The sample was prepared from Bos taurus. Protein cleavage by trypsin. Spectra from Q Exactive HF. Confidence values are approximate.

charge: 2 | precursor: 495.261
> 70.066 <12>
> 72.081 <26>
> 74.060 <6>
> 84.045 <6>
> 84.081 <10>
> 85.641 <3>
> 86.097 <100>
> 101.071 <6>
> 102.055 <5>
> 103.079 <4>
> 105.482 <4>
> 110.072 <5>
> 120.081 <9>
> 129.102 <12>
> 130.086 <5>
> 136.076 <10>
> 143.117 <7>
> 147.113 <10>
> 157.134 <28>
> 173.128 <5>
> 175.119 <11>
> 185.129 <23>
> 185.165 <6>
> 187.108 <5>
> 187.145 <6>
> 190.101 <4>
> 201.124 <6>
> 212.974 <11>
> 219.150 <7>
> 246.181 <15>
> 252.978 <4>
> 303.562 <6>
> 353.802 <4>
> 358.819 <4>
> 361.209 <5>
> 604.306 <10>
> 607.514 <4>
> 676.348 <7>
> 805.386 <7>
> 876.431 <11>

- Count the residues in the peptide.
  Residues: 9.

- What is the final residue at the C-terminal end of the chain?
  Lysine, written K.

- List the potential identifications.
  IAESDIDVK, 99%

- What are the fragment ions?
  y1 147.113
y2 246.181
y3 361.209
y6 676.348
y8 876.431
b2 185.129
y1-18 129.102
y1-17 130.086
a2 157.134
Imm-V 72.081
Imm-E-18 84.045
Imm-K-17 84.081
Imm-L/I 86.097
Imm-E 102.055

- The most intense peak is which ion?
  The peak at m/z 86.097 is Imm-L/I: the immonium ion of leucine or isoleucine.

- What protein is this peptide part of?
  Pleckstrin homology domain-containing family A member 7 (PLEKHA7, A0A3Q1LRZ5), residues 722 to 730.